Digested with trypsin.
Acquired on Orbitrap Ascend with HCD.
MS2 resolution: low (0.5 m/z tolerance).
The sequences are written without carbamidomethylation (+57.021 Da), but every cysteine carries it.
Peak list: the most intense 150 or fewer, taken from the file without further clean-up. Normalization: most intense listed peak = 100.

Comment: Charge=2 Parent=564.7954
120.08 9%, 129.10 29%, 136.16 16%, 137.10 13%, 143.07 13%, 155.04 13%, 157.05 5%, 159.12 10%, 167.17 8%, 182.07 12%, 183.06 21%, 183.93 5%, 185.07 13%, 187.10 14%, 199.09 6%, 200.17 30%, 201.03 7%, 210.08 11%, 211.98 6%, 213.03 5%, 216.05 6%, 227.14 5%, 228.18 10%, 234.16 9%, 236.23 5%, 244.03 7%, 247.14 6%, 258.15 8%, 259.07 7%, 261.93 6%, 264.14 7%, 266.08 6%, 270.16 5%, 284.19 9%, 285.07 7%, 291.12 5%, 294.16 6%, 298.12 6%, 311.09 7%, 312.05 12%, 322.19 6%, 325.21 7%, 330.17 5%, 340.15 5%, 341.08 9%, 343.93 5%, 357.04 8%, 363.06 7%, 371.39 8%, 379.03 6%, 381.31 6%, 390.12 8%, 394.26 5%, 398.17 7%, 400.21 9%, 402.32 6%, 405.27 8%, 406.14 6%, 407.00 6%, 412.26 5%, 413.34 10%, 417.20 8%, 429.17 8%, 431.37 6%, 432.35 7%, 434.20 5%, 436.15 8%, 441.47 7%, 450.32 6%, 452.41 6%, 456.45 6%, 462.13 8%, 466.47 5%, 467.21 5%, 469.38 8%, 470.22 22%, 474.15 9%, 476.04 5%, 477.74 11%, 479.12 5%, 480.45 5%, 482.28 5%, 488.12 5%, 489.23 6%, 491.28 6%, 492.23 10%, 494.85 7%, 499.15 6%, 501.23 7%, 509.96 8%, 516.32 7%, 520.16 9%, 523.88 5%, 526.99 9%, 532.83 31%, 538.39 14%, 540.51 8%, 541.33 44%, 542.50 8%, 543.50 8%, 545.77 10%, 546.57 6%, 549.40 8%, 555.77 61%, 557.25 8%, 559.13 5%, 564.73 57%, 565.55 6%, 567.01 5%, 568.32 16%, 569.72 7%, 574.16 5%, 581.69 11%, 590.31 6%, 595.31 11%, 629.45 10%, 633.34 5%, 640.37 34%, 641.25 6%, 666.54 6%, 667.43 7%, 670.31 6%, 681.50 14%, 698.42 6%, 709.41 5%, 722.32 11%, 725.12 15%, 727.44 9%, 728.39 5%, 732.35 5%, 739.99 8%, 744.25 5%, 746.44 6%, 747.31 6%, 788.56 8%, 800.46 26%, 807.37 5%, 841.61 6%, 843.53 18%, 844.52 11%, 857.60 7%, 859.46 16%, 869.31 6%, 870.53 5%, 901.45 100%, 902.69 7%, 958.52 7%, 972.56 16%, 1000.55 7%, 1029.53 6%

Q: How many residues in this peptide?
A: The peptide is 9 residues long.

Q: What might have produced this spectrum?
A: QVTCVAWVR(+10) (0.99)

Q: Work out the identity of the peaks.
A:
* 159.12 = immonium W
* 185.07 = y1
* 200.17 = a2
* 210.08 = b2-18
* 228.18 = b2
* 284.19 = y2
* 312.05 = b3-17
* 470.22 = y3
* 489.23 = b4
* 541.33 = y4
* 542.50 = y4 13C
* 555.77 = prec-18^2+
* 640.37 = y5
* 800.46 = y6
* 901.45 = y7
* 1000.55 = y8